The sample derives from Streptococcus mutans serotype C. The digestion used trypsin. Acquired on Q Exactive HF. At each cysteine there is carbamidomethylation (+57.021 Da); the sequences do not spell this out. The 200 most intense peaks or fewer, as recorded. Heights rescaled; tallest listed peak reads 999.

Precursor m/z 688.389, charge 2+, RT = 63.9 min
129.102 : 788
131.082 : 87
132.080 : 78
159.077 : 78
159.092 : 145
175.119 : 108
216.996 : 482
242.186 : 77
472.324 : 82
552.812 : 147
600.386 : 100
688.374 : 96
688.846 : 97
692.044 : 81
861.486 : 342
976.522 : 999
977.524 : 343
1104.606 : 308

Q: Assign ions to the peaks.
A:
y1+ +R	175.12
y4+ +ALL	472.32
y5+ +Q	600.39
y7+ +NF	861.49
y8+ +D	976.52
y9+ +K	1104.61
y9++	552.81
b2+ +SA	159.08
a2+	131.08
int(LK)	242.19
y8+ M+1	977.52

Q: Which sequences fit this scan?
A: SALKDNFQALLR [0.99]

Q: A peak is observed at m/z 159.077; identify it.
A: m/z 159.077 corresponds to b2+, i.e. the first 2 residues (SA), charge 1+.

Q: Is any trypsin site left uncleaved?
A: Yes: after K4 (1 in all).

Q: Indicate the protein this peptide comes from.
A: Asp23/Gls24 family envelope stress response protein (IGS65_006670, A0AAX1K0X0), residues 40 to 51.